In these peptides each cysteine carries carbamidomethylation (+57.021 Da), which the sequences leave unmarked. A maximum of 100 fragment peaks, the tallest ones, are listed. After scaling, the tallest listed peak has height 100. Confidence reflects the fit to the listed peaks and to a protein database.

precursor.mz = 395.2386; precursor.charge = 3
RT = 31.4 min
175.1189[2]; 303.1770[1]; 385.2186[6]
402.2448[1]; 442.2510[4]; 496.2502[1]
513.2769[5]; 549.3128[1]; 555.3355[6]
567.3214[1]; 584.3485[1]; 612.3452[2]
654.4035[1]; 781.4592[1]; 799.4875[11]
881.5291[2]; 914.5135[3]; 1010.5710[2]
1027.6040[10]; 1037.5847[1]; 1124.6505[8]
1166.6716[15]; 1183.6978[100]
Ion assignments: 175.1189 y1+ | 303.1770 y2+ | 799.4875 y6+ | 914.5135 y7+ | 1027.6040 y8+ | 385.2186 b3+ | 513.2769 b4+ | 612.3452 b5+ | 881.5291 b7+ | 442.2510 y3-NH3+ | 555.3355 y4-NH3+ | 654.4035 y5-NH3+ | 1010.5710 y8-NH3+ | 496.2502 b4-NH3+ | 584.3485 a5+ | 1183.6978 prec+
Call: RLDQVIRQR
Match confidence: 0.99
Could also be: none found
Mods: none | Formula: C49H90N20O14 | Bond coverage: 7 of 8 | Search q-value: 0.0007 | Protein match: Coiled-coil domain-containing protein 91 (CCDC91, Q7Z6B0) | Protein positions: 405-413 | Neutral mass: 1182.694 Da | Residues whose order the peaks leave open: I6-R7

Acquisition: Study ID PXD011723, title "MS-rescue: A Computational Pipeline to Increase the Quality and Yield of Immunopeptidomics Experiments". The material is from Homo sapiens. Experimental condition: strain: Jurkat; material: cells; health: T-cell acute lymphoblastic leukemia; treatment: lysis with sodium deoxycholate; dose: 0.25% (w/v); extract: HLA class I immunoprecipitation (W6/32); fraction: pooled odd fractions. Sample preparation did not include digestion with a protease. Mass spectrometer used: Orbitrap Fusion Lumos.